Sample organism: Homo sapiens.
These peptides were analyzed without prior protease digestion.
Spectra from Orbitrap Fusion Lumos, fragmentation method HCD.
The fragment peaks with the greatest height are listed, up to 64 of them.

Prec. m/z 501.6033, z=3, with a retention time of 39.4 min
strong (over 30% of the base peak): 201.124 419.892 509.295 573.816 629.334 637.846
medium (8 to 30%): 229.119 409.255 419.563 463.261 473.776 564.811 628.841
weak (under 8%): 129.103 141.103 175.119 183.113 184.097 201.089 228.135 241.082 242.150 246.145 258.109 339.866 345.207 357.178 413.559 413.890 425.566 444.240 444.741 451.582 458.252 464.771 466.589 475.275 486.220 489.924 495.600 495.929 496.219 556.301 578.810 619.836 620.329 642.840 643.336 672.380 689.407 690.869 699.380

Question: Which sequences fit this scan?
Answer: DLQEAEKTIGRSR
Estimated confidence: near certain, 99%
Other candidates: none

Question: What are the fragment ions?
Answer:
175.119 → y1
201.089 → internal EA
201.124 → a2
229.119 → b2
242.150 → internal LQ
258.109 → internal QE
345.207 → y6(2+)
357.178 → b3
409.255 → y7(2+)
425.566 → y11(3+)
458.252 → y4-NH3
463.261 → y12(3+)
464.771 → y8-H2O(2+)
473.776 → y8(2+)
475.275 → y4
486.220 → b4
495.600 → precursor-H2O(3+)
495.929 → precursor-NH3(3+)
509.295 → y9(2+)
564.811 → y10-H2O(2+)
573.816 → y10(2+)
628.841 → y11-H2O(2+)
629.334 → y11-NH3(2+)
637.846 → y11(2+)
672.380 → y6-NH3
689.407 → y6